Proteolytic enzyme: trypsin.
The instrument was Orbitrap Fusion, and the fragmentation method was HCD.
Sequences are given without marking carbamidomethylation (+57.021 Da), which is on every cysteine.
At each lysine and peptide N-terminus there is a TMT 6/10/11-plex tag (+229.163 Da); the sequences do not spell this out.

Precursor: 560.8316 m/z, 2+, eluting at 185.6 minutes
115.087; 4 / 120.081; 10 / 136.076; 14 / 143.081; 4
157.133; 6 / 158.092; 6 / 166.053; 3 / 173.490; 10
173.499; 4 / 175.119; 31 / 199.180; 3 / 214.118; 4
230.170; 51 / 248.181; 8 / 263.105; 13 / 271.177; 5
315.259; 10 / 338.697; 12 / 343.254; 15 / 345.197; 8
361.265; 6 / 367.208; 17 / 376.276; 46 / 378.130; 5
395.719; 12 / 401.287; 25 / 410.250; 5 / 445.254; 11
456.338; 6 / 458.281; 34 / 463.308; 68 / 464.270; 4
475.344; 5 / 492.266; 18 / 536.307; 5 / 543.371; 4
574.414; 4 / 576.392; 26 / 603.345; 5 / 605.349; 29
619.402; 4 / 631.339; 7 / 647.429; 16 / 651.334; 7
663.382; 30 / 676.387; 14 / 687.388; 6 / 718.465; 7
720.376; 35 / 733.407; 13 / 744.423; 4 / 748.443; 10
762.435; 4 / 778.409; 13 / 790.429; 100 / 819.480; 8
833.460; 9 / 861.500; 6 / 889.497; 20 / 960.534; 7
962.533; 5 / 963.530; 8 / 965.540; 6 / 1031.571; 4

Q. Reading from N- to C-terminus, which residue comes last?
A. R, arginine.

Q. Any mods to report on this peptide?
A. None to report.

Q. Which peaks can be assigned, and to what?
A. 120.08 = immonium F, 158.09 = y(1)-NH3, 175.12 = y(1), 230.17 = intact tag, 271.18 = y(2)-NH3, 315.26 = a(1), 343.25 = b(1), 378.13 = internal DFD, 401.29 = y(3), 458.28 = b(2), 605.35 = b(3), 663.38 = y(5), 720.38 = b(4), 778.41 = y(6), 833.46 = b(5)

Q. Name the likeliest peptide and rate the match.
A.
* IDFDIIR [99%]

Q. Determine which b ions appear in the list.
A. b1, b2, b3, b4 and b5.

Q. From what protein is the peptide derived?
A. Filamin A, alpha (FLNA, A0A0B8RSX6), residues 822 to 828.

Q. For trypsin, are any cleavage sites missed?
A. Count: 0.

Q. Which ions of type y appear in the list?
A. y1, y3, y5 and y6.